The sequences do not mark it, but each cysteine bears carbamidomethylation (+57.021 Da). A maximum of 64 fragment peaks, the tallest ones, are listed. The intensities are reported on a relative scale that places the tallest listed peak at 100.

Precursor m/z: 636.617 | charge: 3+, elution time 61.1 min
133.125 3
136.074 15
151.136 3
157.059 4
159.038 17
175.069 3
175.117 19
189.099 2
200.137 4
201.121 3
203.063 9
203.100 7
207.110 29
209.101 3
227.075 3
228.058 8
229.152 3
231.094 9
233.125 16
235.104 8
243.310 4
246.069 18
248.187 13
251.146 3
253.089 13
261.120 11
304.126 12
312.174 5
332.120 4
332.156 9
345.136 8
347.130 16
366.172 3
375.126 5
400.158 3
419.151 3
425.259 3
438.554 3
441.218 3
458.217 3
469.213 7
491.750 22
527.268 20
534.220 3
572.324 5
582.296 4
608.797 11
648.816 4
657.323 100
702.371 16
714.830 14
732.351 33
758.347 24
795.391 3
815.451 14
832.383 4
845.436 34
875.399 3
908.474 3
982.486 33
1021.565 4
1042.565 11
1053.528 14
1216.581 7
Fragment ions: 175.117 -> y(1) +R; 312.174 -> y(2) +H; 425.259 -> y(3) +L; 572.324 -> y(4) +F; 732.351 -> y(5) +C; 845.436 -> y(6) +I; 982.486 -> y(7) +H; 491.750 -> y(7)²⁺; 1053.528 -> y(8) +A; 527.268 -> y(8)²⁺; 1216.581 -> y(9) +Y; 608.797 -> y(9)²⁺; 657.323 -> y(10)²⁺ +P; 714.830 -> y(11)²⁺ +D; 758.347 -> y(12)²⁺ +S; 875.399 -> y(14)²⁺ +SF; 159.038 -> b(1) +[+43.0058]-D; 246.069 -> b(2) +S; 648.816 -> y(10)-NH3²⁺; 228.058 -> b(2)-H2O; 375.126 -> b(3)-H2O; 175.069 -> int(SD-CO); 203.063 -> int(SD); 207.110 -> int(SF-CO); 209.101 -> int(AH); 233.125 -> int(PY-CO); 235.104 -> int(SF); 251.146 -> int(HI); 261.120 -> int(PY); 332.156 -> int(PYA); 469.213 -> int(PYAH); 582.296 -> int(PYAHI); 136.074 -> Imm-Y
Best hit: [+43.0058]-DSFSDPYAHICFLHR
Reliability: almost certain
Molecular formula: C85H118N24O25S
Theoretical neutral mass: 1906.8421 Da
Explained intensity: 73%
Bonds covered: 14 of 14
From protein: Myoferlin (MYOF, Q9NZM1)
Organism: Homo sapiens
Neutral mass: 1906.829 Da

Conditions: The sample originates from Homo sapiens. The sample: strain: HCA2-hTert; material: primary fibroblasts; genotype: wild type; treatment: heavy SILAC labeling (13C6 Arg, 13C6 Lys); time: 4 days of labeling; medium: SILAC MEM with 15% dialyzed FBS; setting: confluent quiescent culture; fraction: 5. enzyme=trypsin. Fragmentation mode: HCD.